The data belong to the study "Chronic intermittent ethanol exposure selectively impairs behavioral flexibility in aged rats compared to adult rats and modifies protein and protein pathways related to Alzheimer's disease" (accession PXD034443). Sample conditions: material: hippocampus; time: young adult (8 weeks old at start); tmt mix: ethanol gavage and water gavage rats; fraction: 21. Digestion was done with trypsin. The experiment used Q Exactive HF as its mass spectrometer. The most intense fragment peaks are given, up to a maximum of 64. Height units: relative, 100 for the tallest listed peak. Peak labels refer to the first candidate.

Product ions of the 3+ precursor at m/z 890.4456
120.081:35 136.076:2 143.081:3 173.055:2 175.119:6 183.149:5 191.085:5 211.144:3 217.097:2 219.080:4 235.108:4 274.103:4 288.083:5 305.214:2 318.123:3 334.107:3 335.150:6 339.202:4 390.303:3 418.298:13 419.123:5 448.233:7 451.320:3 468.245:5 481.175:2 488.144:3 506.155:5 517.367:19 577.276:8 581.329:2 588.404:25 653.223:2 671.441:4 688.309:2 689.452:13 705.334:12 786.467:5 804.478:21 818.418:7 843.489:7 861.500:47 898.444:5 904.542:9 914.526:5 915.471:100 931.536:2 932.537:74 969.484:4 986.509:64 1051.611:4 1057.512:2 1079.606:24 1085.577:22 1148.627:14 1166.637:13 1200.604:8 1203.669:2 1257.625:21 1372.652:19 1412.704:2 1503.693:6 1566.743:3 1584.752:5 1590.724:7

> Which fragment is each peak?
y1 +R = 175.119, y2 +C(+57.02) = 335.150, y3 +I = 448.233, y4 +E = 577.276, y5 +Q = 705.334, y6 +L = 818.418, y7 +P = 915.471, y8 +A = 986.509, y9 +V = 1085.577, y10 +D = 1200.604, y11 +G = 1257.625, y12 +D = 1372.652, y13 +M = 1503.693, y14 +S = 1590.724, b1 +(+304.21)-L = 418.298, b2 +V = 517.367, b3 +A = 588.404, b4 +T = 689.452, b5 +D = 804.478, b6 +G = 861.500, b7 +A = 932.537, b8 +F = 1079.606, b9 +S = 1166.637, b11 +MD = 1412.704, b13 +GD = 1584.752, y2-NH3 = 318.123, y5-NH3 = 688.309, y7-NH3 = 898.444, y8-NH3 = 969.484, b4-H2O = 671.441, b5-H2O = 786.467, b6-H2O = 843.489, b7-H2O = 914.526, b9-H2O = 1148.627, b13-H2O = 1566.743, a1 = 390.303, a7 = 904.542, a8 = 1051.611, internal DG = 173.055, internal PL-CO = 183.149, internal SM-CO = 191.085, internal PL = 211.144, internal FS-H2O = 217.097, internal SM = 219.080, internal FS = 235.108, internal TDG = 274.103, internal DGD = 288.083, internal SMD = 334.107, internal PLQ = 339.202, internal MDGD = 419.123, internal PLQE = 468.245, internal FSMD = 481.175, internal PLQEI = 581.329, imm. F = 120.081, intact tag = 305.214

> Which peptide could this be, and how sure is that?
1. (+304.21)-LVATDGAFSMDGDVAPLQEIC(+57.02)R (prob. 99%)

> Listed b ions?
b1, b2, b3, b4, b5, b6, b7, b8, b9, b11 and b13.

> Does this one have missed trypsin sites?
None were missed.

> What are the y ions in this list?
y1, y2, y3, y4, y5, y6, y7, y8, y9, y10, y11, y12, y13 and y14.